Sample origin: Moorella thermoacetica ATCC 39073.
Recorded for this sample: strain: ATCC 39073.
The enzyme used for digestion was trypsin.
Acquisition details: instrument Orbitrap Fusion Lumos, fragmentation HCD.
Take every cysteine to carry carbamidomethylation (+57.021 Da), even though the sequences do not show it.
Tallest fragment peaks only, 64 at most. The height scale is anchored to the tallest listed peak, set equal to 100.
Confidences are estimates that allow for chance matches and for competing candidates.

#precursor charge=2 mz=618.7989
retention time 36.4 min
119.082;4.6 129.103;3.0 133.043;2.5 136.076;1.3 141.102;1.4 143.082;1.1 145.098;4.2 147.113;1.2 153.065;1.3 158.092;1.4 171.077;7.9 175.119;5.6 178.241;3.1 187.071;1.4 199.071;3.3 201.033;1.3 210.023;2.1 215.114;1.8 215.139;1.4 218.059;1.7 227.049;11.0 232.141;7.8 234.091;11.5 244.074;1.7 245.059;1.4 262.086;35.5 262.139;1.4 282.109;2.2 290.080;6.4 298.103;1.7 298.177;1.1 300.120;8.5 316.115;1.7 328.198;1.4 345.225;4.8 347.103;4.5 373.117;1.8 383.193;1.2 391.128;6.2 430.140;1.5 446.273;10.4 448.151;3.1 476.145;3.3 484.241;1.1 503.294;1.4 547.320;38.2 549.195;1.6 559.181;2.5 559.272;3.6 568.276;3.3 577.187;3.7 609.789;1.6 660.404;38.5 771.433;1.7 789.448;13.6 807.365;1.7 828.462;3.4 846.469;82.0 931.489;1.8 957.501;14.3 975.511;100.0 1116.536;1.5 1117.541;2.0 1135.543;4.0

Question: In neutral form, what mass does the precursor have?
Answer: In daltons, 1235.583, from (m/z − 1.00728) × 2.

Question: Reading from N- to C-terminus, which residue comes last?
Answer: That is arginine (R).

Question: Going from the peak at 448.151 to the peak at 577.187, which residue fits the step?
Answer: Gap of 129.036 observed, consistent with residue mass 129.043 for glutamate (E).

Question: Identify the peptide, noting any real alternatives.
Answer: TCEGEITTLGR
Assignment confidence: 99%
Other candidates: none in contention

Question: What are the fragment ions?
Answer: 175.119 = y1; 232.141 = y2; 345.225 = y3; 446.273 = y4; 547.320 = y5; 660.404 = y6; 789.448 = y7; 846.469 = y8; 975.511 = y9; 1135.543 = y10; 568.276 = y10^2; 262.086 = b2; 391.128 = b3; 448.151 = b4; 577.187 = b5; 158.092 = y1-17; 215.114 = y2-17; 328.198 = y3-17; 771.433 = y7-18; 828.462 = y8-18; 957.501 = y9-18; 1117.541 = y10-18; 559.272 = y10-18^2; 244.074 = b2-18; 373.117 = b3-18; 430.140 = b4-18; 559.181 = b5-18; 234.091 = a2; 549.195 = a5; 609.789 = prec-18^2; 187.071 = int. EG; 215.139 = int. IT; 290.080 = int. CE; 298.103 = int. EGE-18; 316.115 = int. EGE; 347.103 = int. CEG; 476.145 = int. CEGE; 133.043 = imm C(cam)

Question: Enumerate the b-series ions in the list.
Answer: b2, b3, b4 and b5.

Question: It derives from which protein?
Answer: Aspartokinase (Moth_1304, Q2RIX2), residues 140 to 150.

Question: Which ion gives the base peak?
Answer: The ion y9 accounts for m/z 975.511: the last 9 residues (EGEITTLGR), charge 1+.